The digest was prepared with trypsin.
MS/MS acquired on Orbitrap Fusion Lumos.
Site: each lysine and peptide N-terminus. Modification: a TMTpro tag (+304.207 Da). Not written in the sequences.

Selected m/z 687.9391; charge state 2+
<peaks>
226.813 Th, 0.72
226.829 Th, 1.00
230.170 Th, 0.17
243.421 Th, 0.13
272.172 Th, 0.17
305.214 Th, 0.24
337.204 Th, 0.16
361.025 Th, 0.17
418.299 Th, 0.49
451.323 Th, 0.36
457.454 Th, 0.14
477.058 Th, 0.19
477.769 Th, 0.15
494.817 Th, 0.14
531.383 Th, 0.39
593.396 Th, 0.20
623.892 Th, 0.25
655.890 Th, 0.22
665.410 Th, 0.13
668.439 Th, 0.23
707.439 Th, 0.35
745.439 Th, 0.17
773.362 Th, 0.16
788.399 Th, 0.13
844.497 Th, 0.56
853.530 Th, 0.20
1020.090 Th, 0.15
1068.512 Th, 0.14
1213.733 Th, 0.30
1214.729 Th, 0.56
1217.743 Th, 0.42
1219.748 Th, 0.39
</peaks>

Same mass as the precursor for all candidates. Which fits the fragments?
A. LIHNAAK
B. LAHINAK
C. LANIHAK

Candidate A, LIHNAAK.

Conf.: 99%
Fragment assignments:
mz,ion
305.214,tag ion
418.299,b1
451.323,y1
531.383,b2
593.396,y3
668.439,b3
707.439,y4
844.497,y5
853.530,b5